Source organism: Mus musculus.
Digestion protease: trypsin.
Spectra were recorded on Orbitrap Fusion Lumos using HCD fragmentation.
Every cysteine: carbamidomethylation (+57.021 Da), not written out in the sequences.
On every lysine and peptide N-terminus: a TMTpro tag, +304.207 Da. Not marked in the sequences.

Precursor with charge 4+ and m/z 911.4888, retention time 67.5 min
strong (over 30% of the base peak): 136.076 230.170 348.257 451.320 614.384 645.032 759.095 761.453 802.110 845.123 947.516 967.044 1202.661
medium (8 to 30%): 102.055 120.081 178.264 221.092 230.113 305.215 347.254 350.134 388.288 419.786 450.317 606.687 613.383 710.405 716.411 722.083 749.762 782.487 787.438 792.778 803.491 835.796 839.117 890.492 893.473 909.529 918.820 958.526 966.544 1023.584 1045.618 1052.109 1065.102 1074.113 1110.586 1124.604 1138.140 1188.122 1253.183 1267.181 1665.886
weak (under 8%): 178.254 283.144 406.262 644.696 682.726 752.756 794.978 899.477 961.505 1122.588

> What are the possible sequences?
TKPIWTRNPDDITQEEYGEFYK
Confidence: 0.99

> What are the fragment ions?
102.06: E immonium, 120.08: F immonium, 136.08: Y immonium, 221.09: int. YG, 230.11: int. TQ, 305.22: whole tag, 350.13: int. EYG, 406.26: b1+, 419.79: b2++, 451.32: y1+, 606.69: b10+++, 614.38: y2+, 645.03: b11+++, 682.73: b12+++, 716.41: b13+++, 759.10: b14+++, 761.45: y3+, 794.98: b8-NH3++, 802.11: b15+++, 803.49: b8++, 845.12: b16+++, 890.49: y4+, 899.48: b17+++, 909.53: b10++, 947.52: y5+, 958.53: b11-NH3++, 961.51: b19+++, 967.04: b11++, 1023.58: b12++, 1065.10: b13-H2O++, 1074.11: b13++, 1110.59: y6+, 1138.14: b14++, 1202.66: b15++, 1267.18: b16++

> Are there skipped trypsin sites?
The number of missed sites is 1: after R7.